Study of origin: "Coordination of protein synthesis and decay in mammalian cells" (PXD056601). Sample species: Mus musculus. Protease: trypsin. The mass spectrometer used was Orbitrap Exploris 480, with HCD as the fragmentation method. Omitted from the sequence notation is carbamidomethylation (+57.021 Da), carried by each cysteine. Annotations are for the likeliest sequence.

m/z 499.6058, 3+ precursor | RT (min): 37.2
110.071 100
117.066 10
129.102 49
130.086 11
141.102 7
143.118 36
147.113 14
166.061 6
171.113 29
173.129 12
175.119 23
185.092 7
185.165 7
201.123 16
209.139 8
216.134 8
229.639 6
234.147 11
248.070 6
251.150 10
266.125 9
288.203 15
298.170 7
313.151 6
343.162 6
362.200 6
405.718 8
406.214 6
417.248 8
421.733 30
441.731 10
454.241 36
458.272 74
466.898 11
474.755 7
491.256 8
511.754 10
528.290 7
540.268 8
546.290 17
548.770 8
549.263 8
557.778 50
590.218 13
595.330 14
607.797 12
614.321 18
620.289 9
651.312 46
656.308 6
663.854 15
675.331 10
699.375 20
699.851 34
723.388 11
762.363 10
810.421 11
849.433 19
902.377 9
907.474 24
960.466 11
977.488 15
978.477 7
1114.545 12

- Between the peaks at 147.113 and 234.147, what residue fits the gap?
  Peak-to-peak difference 87.034; matches serine (S), residue mass 87.032.

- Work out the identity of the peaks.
  147.11 → y1 +K
234.15 → y2 +S
362.20 → y3 +Q
620.29 → y5 +EE
849.43 → y7 +TK
977.49 → y8 +Q
1114.55 → y9 +H
557.78 → y9(2+)
614.32 → y10(2+) +I
663.85 → y11(2+) +V
699.38 → y12(2+) +A
171.11 → b2 +VA
129.10 → y1-H2O
130.09 → y1-NH3
216.13 → y2-H2O
960.47 → y8-NH3
548.77 → y9-H2O(2+)
549.26 → y9-NH3(2+)
143.12 → a2
110.07 → imm H

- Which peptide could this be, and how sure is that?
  {"VAVIHQTKEEQSK": "very high, 99%"}
Likely co-fragmented peptide: KM(+15.99)KDTDSEEEIR (3+), giving y1 175.12, y2 288.20, y3 417.25, y4 546.29, y5 675.33, y6 762.36